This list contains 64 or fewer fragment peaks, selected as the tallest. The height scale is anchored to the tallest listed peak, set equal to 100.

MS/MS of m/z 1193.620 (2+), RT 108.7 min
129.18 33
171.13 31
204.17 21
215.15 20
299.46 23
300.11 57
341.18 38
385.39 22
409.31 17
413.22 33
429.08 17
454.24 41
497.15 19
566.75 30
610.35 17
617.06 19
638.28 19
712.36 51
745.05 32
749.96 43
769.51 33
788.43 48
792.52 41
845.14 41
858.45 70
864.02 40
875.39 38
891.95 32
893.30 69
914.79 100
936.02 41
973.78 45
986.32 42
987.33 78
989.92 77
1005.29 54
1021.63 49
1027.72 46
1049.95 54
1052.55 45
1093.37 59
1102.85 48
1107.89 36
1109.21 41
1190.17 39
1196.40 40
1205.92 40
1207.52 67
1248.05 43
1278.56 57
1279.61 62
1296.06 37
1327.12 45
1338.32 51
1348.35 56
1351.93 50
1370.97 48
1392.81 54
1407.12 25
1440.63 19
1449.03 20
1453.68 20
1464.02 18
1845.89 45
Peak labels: 171.13 b2, 300.11 b3, 413.22 b4, 893.30 y8, 987.33 y17^2, 1021.63 y9, 1207.52 y10, 1278.56 y11
Suggested sequence: AVEIEPDQLLAWQGLGNLYEK - high, 90%
Chemical formula: C109H168N26O34
Calculated mass: 2385.2216 Da
Intensity explained: 17%
Bond coverage: 7 of 20
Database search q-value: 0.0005
Neutral mass: 2385.225 Da
Order taken from the database: A1-V2, E5-L10, G14-K21

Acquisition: Source species: Xenopus laevis. Sample details: material: egg extract; extract: biotinylated H3.3 N-terminal tail peptide pull-down, streptavidin beads. Digestion was done with trypsin. The fragmentation method was HCD, and the measurements were made on Orbitrap Fusion. Fragments were measured at unit resolution, so match them within 0.5 m/z.